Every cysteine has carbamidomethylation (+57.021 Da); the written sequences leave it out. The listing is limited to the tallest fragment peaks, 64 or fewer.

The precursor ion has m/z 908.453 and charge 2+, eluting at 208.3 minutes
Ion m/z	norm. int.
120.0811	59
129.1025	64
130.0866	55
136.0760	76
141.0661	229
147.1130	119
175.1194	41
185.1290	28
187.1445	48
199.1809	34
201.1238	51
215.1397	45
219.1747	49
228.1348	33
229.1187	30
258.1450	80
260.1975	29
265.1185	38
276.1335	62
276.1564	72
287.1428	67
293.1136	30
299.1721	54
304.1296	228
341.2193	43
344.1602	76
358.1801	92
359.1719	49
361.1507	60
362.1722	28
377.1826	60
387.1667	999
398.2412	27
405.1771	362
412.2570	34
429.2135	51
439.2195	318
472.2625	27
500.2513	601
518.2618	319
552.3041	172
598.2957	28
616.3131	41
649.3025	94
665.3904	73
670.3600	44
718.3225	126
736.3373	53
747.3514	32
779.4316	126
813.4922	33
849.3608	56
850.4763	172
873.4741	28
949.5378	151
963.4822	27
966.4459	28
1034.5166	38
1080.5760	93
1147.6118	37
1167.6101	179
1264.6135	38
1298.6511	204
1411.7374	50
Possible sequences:
#1 [Carbamyl]-PYTLMSMVANLLYEK | 99%
Chemical formula: C82H130N18O24S2
Explained intensity: 84%
Source protein: Proteasome subunit beta type-3 (PSMB3, P49720)
Species: Homo sapiens
Order not fixed by the main ion series: none
Matched peaks: 129.1025 (y1-H2O), 130.0866 (y1-NH3), 136.0760 (immonium Y), 141.0661 (b1), 147.1130 (y1), 187.1445 (internal TL-CO), 215.1397 (internal TL), 228.1348 (internal NL), 258.1450 (y2-H2O), 265.1185 (internal YT), 276.1335 (a2), 276.1564 (y2), 293.1136 (internal YE), 299.1721 (internal ANL), 304.1296 (b2), 341.2193 (internal NLL), 377.1826 (a3), 387.1667 (b3-H2O), 398.2412 (internal VANL), 405.1771 (b3), 412.2570 (internal ANLL), 439.2195 (y3), 500.2513 (b4-H2O), 518.2618 (b4), 552.3041 (y4), 649.3025 (b5), 665.3904 (y5), 718.3225 (b6-H2O), 736.3373 (b6), 779.4316 (y6), 849.3608 (b7-H2O), 850.4763 (y7), 949.5378 (y8), 966.4459 (b8), 1080.5760 (y9), 1167.6101 (y10), 1264.6135 (b11), 1298.6511 (y11), 1411.7374 (y12)

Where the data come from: Species sampled: Homo sapiens. Sample details: run type: fraction series; strain: HEK293; material: cells; dose: 250 µg peptide; fraction: 02. Protein cleavage by trypsin. Method used for fragmentation: HCD.